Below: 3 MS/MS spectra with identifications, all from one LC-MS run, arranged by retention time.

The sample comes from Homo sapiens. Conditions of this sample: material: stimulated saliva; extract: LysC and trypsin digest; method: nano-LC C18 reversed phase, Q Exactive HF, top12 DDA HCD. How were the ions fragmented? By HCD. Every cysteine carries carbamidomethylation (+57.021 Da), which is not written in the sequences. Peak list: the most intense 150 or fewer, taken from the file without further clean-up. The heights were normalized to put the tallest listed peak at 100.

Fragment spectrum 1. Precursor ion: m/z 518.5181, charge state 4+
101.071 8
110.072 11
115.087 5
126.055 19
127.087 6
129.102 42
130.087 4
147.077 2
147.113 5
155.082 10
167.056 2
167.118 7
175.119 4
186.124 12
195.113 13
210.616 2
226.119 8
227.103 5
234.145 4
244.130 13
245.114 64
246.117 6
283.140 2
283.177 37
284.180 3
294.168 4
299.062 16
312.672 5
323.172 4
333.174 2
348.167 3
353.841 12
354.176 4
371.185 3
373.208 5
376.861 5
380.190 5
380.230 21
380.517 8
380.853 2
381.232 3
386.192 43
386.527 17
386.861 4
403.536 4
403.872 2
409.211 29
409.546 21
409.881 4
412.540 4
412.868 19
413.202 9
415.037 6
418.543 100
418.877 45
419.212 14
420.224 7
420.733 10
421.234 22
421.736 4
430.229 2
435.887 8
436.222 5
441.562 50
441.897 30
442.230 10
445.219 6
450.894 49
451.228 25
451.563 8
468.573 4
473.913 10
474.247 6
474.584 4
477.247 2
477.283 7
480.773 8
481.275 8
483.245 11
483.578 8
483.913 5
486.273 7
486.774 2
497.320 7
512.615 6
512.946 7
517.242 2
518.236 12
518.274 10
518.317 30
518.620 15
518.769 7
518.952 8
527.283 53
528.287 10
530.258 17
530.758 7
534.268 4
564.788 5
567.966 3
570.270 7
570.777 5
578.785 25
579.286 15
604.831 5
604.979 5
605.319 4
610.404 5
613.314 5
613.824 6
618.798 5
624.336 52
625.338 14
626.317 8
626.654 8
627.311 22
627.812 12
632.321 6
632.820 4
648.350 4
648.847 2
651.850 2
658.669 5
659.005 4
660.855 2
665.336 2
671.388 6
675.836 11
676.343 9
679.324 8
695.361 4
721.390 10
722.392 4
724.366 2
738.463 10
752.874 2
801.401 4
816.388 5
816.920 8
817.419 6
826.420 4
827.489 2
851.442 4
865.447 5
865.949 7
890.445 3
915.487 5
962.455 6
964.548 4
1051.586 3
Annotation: {"245.11": "y2", "373.21": "y3", "430.23": "y4", "527.28": "y5", "624.34": "y6", "312.67": "y6^2", "721.39": "y7", "915.49": "y9", "604.83": "y11^2", "648.35": "y12^2", "826.42": "y16^2", "890.45": "y17^2", "626.32": "y18^3", "658.67": "y19^3", "195.11": "b2", "420.22": "b4", "477.25": "b5", "534.27": "b6", "578.79": "b11^2", "386.19": "b11^3", "627.31": "b12^2", "418.54": "b12^3", "675.84": "b13^2", "450.89": "b13^3", "724.37": "b14^2", "483.25": "b14^3", "227.10": "y2-18", "570.27": "b11-17^2", "618.80": "b12-17^2", "167.12": "a2", "127.09": "int. PG-28", "155.08": "int. PG", "186.12": "int. GK", "226.12": "int. PQ", "283.14": "int. PQG", "283.18": "int. PGK", "294.17": "int. HR", "323.17": "int. PPQ", "380.23": "int. PPGK", "477.28": "int. PPPGK", "486.27": "int. PPPPP", "101.07": "imm(Q)", "110.07": "imm(H)", "246.12": "y2+i", "284.18": "int. PGK+i", "381.23": "int. PPGK+i", "386.53": "b11^3+i", "386.86": "b11^3+2i", "418.88": "b12^3+i", "419.21": "b12^3+2i", "451.23": "b13^3+i", "451.56": "b13^3+2i", "483.58": "b14^3+i", "483.91": "b14^3+2i", "528.29": "y5+i", "570.78": "b11-17^2+i", "579.29": "b11^2+i", "625.34": "y6+i", "626.65": "y18^3+i", "627.81": "b12^2+i", "648.85": "y12^2+i", "659.01": "y19^3+i", "676.34": "b13^2+i", "722.39": "y7+i"}
Proposed sequence: PPPQGGNQSHRPPPPPGKPE (99%)
Cleavages seen: 16 of 19
Order not shown by the fragments: N7-Q8, H10-R11, P19-E20

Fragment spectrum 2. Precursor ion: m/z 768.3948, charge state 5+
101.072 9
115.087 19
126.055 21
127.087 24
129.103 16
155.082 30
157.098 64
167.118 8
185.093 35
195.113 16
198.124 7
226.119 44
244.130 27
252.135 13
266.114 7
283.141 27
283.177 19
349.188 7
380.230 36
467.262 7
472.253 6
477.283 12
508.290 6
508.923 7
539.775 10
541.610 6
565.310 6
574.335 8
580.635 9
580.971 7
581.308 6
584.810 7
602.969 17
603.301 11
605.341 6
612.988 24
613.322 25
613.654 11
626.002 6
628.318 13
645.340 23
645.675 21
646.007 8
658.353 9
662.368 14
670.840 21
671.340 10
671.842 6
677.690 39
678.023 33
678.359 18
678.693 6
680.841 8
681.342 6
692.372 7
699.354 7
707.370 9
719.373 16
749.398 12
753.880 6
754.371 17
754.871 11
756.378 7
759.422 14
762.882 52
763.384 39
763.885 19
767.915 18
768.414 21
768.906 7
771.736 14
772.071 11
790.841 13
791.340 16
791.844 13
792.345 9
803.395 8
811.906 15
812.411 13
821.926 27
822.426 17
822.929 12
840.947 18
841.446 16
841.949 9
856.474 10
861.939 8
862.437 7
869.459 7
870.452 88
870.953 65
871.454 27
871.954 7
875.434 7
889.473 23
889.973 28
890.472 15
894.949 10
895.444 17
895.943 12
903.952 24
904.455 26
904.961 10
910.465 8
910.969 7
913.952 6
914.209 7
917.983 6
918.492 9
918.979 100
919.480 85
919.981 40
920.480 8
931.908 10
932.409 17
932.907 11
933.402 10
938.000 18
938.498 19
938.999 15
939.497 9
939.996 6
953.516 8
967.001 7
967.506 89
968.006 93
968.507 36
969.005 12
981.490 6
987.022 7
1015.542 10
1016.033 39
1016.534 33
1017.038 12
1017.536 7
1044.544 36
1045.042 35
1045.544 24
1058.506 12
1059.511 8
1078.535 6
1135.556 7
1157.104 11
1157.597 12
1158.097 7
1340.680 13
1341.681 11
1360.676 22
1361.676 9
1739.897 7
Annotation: {"244.13": "y2", "628.32": "y6", "756.38": "y7", "981.49": "y9", "1078.54": "y10", "539.78": "y10^2", "1135.56": "y11", "1360.68": "y13", "680.84": "y13^2", "821.93": "y16^2", "1739.90": "y17", "870.45": "y17^2", "580.64": "y17^3", "918.98": "y18^2", "612.99": "y18^3", "967.51": "y19^2", "645.34": "y19^3", "1016.03": "y20^2", "677.69": "y20^3", "1044.54": "y21^2", "1157.10": "y23^2", "771.74": "y23^3", "185.09": "b2", "467.26": "b5", "692.37": "b7", "749.40": "b8", "472.25": "b10^2", "584.81": "b12^2", "762.88": "b16^2", "875.43": "b18^2", "903.95": "b19^2", "226.12": "y2-18", "861.94": "y17-17^2", "910.47": "y18-17^2", "753.88": "b16-18^2", "754.37": "b16-17^2", "894.95": "b19-18^2", "895.44": "b19-17^2", "157.10": "a2", "127.09": "int. PG-28", "155.08": "int. PG", "167.12": "int. PP-28", "195.11": "int. PP", "252.14": "int. PPG", "283.14": "int. PQG", "283.18": "int. PGK", "349.19": "int. GPPP", "380.23": "int. PPGK", "477.28": "int. PPGKP", "508.29": "int. PGKPQ", "565.31": "int. PGKPQG", "574.34": "int. PPPPGK", "605.34": "int. PPGKPQ", "101.07": "imm(Q)", "580.97": "y17^3+i", "581.31": "y17^3+2i", "613.32": "y18^3+i", "613.65": "y18^3+2i", "645.68": "y19^3+i", "646.01": "y19^3+2i", "678.02": "y20^3+i", "678.36": "y20^3+2i", "678.69": "y20^3+3i", "681.34": "y13^2+i", "754.87": "b16-17^2+i", "763.38": "b16^2+i", "763.89": "b16^2+2i", "772.07": "y23^3+i", "822.43": "y16^2+i", "822.93": "y16^2+2i", "862.44": "y17-17^2+i", "870.95": "y17^2+i", "871.45": "y17^2+2i", "871.95": "y17^2+3i", "895.94": "b19-17^2+i", "904.46": "b19^2+i", "904.96": "b19^2+2i", "910.97": "y18-17^2+i", "919.48": "y18^2+i", "919.98": "y18^2+2i", "920.48": "y18^2+3i", "968.01": "y19^2+i", "968.51": "y19^2+2i", "969.01": "y19^2+3i", "1016.53": "y20^2+i", "1017.04": "y20^2+2i", "1017.54": "y20^2+3i", "1045.04": "y21^2+i", "1045.54": "y21^2+2i", "1157.60": "y23^2+i", "1158.10": "y23^2+2i", "1361.68": "y13+i"}
Proposed sequence: SPPGKPQGPPPQGGNQPQGPPPPPGKPQGPPQQGGNRPQ picked at isotope +1 (90%)
Cleavages seen: 20 of 38
Order not shown by the fragments: S1-P2, P3-K5, P6-Q7, P11-Q12, G13-Q16, P17-Q18, P24-K26, P27-Q28, P31-Q32, G34-R37, P38-Q39

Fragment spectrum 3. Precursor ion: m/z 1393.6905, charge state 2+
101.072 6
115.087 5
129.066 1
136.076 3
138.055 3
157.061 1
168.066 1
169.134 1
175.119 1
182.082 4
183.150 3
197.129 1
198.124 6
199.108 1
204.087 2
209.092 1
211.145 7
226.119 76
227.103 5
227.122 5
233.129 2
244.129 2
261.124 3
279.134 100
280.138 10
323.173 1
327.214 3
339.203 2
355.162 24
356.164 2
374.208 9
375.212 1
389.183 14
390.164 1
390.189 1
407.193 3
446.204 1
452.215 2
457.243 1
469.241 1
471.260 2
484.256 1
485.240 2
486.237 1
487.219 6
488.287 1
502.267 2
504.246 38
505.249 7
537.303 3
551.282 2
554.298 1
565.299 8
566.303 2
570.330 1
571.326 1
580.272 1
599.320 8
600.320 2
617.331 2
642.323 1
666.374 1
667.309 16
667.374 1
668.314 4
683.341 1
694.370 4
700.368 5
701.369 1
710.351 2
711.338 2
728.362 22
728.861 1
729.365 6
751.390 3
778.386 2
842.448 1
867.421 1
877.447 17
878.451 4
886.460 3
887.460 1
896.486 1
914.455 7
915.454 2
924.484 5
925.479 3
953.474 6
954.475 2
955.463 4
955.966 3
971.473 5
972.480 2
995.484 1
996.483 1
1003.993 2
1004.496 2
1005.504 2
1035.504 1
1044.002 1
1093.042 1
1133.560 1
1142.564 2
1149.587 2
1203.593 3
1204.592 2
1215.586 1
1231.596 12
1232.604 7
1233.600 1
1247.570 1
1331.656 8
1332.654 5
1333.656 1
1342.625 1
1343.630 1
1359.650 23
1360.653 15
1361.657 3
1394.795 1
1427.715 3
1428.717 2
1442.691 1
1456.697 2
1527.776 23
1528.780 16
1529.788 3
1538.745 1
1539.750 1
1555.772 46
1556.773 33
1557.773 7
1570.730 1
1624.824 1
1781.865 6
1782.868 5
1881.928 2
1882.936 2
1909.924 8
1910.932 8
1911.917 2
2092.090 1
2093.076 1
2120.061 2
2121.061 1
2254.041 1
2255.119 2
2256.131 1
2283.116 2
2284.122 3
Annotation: {"182.08": "y1", "279.13": "y2", "407.19": "y3", "504.25": "y4", "667.31": "y5", "877.45": "y7", "1005.50": "y8", "1427.72": "y12", "327.21": "b3", "694.37": "b6", "751.39": "b7", "914.46": "b8", "971.47": "b9", "1231.60": "b11", "1359.65": "b12", "1456.70": "b13", "1555.77": "b14", "778.39": "b14^2", "1781.87": "b16", "1909.92": "b17", "955.46": "b17^2", "1003.99": "b18^2", "2120.06": "b19", "2283.12": "b20", "261.12": "y2-18", "389.18": "y3-18", "390.16": "y3-17", "486.24": "y4-18", "487.22": "y4-17", "1342.63": "b12-17", "1538.75": "b14-17", "995.48": "b18-17^2", "1133.56": "b20-17^2", "666.37": "a6", "886.46": "a8", "1203.59": "a11", "1331.66": "a12", "1527.78": "a14", "1881.93": "a17", "2255.12": "a20", "169.13": "int. PV-28", "183.15": "int. PL-28", "197.13": "int. PV", "198.12": "int. QP-28", "199.11": "int. PE-28", "209.09": "int. PE-18", "211.15": "int. PL", "226.12": "int. QP", "227.10": "int. PE", "323.17": "int. PQP", "339.20": "int. QPL", "355.16": "int. PEQ", "374.21": "int. PLY", "446.20": "int. GPYQ", "452.22": "int. PEQP", "471.26": "int. PLYP", "502.27": "int. QPLY", "551.28": "int. PVPEQ", "565.30": "int. PEQPL", "599.32": "int. PLYPQ", "728.36": "int. PEQPLY", "101.07": "imm(Q)", "136.08": "imm(Y)", "227.12": "int. QP+i", "280.14": "y2+i", "356.16": "int. PEQ+i", "375.21": "int. PLY+i", "390.19": "y3-18+i", "505.25": "y4+i", "566.30": "int. PEQPL+i", "600.32": "int. PLYPQ+i", "667.37": "a6+i", "668.31": "y5+i", "729.37": "int. PEQPLY+i", "878.45": "y7+i", "887.46": "a8+i", "915.45": "b8+i", "955.97": "b17^2+i", "972.48": "b9+i", "1004.50": "b18^2+i", "1204.59": "a11+i", "1232.60": "b11+i", "1233.60": "b11+2i", "1332.65": "a12+i", "1333.66": "a12+2i", "1343.63": "b12-17+i", "1360.65": "b12+i", "1361.66": "b12+2i", "1428.72": "y12+i", "1528.78": "a14+i", "1529.79": "a14+2i", "1539.75": "b14-17+i", "1556.77": "b14+i", "1557.77": "b14+2i", "1782.87": "b16+i", "1882.94": "a17+i", "1910.93": "b17+i", "2121.06": "b19+i", "2256.13": "a20+i", "2284.12": "b20+i"}
Proposed sequence: IGRFGYGYGPYQPVPEQPLYPQPY (99%)
Cleavages seen: 17 of 23
Order not shown by the fragments: I1-R3, F4-Y6, P10-Y11, P15-E16